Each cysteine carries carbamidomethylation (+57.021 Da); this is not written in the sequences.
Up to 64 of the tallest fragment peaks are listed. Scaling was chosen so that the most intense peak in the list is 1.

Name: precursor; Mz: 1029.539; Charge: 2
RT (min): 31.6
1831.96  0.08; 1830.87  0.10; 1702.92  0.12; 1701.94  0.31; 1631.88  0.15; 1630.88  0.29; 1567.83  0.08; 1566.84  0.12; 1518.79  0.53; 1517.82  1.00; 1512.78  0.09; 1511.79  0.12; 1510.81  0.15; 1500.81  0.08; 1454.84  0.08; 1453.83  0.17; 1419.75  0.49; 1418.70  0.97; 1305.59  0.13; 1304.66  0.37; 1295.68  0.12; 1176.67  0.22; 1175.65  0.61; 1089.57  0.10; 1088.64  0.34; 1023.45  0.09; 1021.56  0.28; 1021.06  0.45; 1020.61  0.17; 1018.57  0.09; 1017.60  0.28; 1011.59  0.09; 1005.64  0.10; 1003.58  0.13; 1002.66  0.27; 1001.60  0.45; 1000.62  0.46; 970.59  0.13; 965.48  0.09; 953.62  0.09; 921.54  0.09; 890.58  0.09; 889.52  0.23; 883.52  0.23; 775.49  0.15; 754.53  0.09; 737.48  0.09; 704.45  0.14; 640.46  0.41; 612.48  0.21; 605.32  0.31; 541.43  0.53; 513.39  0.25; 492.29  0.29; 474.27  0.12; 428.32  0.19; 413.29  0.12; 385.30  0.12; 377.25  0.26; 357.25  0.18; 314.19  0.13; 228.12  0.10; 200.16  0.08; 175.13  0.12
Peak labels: 175.13 -> y(1) +R; 377.25 -> y(3) +AM; 492.29 -> y(4) +D; 605.32 -> y(5) +I; 704.45 -> y(6) +V; 775.49 -> y(7) +A; 889.52 -> y(8) +N; 1017.60 -> y(9) +Q; 1088.64 -> y(10) +A; 1175.65 -> y(11) +S; 1304.66 -> y(12) +E; 1418.70 -> y(13) +N; 1517.82 -> y(14) +V; 1630.88 -> y(15) +I; 1701.94 -> y(16) +A; 1830.87 -> y(17) +E; 965.48 -> y(18)++ +V; 228.12 -> b(2) +KV; 357.25 -> b(3) +E; 428.32 -> b(4) +A; 541.43 -> b(5) +I; 640.46 -> b(6) +V; 754.53 -> b(7) +N; 883.52 -> b(8) +E; 970.59 -> b(9) +S; 1453.83 -> b(14); 1566.84 -> b(15) +I; 474.27 -> y(4)-H2O; 1500.81 -> y(14)-NH3; 737.48 -> b(7)-NH3; 953.62 -> b(9)-NH3; 200.16 -> a(2); 513.39 -> a(5); 612.48 -> a(6); 1020.61 -> parent-H2O++; 890.58 -> y(8) isotope; 1018.57 -> y(9) isotope; 1089.57 -> y(10) isotope; 1176.67 -> y(11) isotope; 1305.59 -> y(12) isotope; 1419.75 -> y(13) isotope; 1454.84 -> b(14) isotope; 1518.79 -> y(14) isotope; 1567.83 -> b(15) isotope; 1631.88 -> y(15) isotope; 1702.92 -> y(16) isotope; 1831.96 -> y(17) isotope
First choice: KVEAIVNESAQNAVIDAMR
Est. probability: 0.99
Other possibilities: none close
Chemical formula: C86H148N26O30S
Matched intensity: 78%
Bonds covered: 17 of 18
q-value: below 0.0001
Protein: Nitrogen regulatory protein P-II (Nmar_1317, A9A2H4)
Position in protein: 3-21
Protein's organism: Nitrosopumilus maritimus
Residues whose order the peaks leave open: A17-M18

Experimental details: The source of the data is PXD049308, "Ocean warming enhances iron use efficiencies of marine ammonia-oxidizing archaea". In terms of species, the sample is from Nitrosopumilus maritimus SCM1. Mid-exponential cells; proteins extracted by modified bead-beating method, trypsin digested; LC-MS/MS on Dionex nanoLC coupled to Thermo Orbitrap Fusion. Experimental condition: strain: SCM1; material: whole cells; medium: trace metal clean medium with 1 mM ammonia. Proteolytic enzyme: trypsin. Acquired on Orbitrap Fusion. Fragment tolerance: 0.5 m/z.